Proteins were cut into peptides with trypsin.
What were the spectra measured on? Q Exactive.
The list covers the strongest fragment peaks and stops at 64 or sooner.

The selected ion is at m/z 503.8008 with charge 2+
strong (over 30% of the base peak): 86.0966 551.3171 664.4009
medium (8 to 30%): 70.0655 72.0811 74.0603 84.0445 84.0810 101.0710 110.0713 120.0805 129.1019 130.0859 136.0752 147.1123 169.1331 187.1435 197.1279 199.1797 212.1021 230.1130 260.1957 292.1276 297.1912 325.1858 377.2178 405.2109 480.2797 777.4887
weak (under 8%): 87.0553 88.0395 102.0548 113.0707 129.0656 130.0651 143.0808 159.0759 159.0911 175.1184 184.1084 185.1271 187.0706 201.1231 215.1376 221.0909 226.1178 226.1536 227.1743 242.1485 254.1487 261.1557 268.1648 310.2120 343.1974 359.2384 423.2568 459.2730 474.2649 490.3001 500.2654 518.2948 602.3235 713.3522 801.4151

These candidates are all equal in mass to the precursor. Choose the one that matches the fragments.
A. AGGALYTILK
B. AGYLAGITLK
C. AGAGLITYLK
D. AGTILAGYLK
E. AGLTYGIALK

Choice D, AGTILAGYLK.

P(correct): 0.99
Peak labels: imm L/I 86.0966, y6 664.4009, y5 551.3171, y1-H2O 129.1019, internal TI-CO 187.1435, y1 147.1123, imm K-NH3 84.0810, imm Y 136.0752, y4 480.2797, y2 260.1957, imm T 74.0603, b3 230.1130, internal AGY 292.1276, b3-H2O 212.1021, internal IL-CO 199.1797, internal LAGY 405.2109, internal TI-H2O 197.1279, y7 777.4887, y1-NH3 130.0859, a2 101.0710, b4-H2O 325.1858, internal IL 227.1743, y9-H2O^2 459.2730, b2 129.0656, internal LAG 242.1485, internal TI 215.1376, internal LA 185.1271, internal GT 159.0759, y3 423.2568, b4 343.1974, internal GY 221.0909